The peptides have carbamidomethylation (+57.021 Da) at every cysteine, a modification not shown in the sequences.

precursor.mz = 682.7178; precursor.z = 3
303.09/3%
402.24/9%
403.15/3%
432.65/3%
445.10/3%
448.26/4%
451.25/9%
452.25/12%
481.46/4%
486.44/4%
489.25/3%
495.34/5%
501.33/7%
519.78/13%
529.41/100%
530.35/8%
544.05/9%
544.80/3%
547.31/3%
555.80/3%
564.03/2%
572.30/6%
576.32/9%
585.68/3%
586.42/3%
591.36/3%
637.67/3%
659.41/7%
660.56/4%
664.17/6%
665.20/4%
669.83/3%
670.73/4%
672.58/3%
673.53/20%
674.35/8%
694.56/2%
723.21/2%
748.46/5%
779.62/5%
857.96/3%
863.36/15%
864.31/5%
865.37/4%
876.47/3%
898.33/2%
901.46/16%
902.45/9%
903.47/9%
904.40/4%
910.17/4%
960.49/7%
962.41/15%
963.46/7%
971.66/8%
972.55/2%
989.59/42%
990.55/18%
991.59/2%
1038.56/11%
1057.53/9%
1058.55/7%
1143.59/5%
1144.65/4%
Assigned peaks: 489.25 [y5], 659.41 [y7], 903.47 [y9], 452.25 [y9++], 960.49 [y10], 1057.53 [y11], 529.41 [y11++], 910.17 [y18++], 591.36 [b6], 876.47 [b9], 989.59 [b10], 495.34 [b10++], 544.05 [b11++], 1143.59 [b12], 572.30 [b12++], 694.56 [b14++], 901.46 [y18-NH3++ or y18-H2O++], 904.40 [y9 isotope], 990.55 [b10 isotope], 1058.55 [y11 isotope], 1144.65 [b12 isotope]
Top candidate: AGVLLHPTSLPGPFGIGDLGK, very high, 99%
Molecular formula: C95H152N24O26
Theoretical neutral mass: 2045.1310 Da
Precursor error: +0.3 ppm
Matched intensity: 53%
Bond coverage: 8 of 20
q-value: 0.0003
Protein's organism: Ceratopteris richardii
Measured neutral mass: 2045.132 Da
Residues the ladder does not order: A1-V3, L4-H6, P7-S9, P13-F14, G15-I16, G17-K21

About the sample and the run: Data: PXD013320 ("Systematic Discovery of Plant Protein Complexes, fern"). Sample species: Ceratopteris richardii. The sample: run type: fraction series; material: frond extract; extract: native extract, size exclusion chromatography. Digested with trypsin. Note that the instrument was Orbitrap Fusion. Fragments were measured at unit resolution, so match them within 0.5 m/z.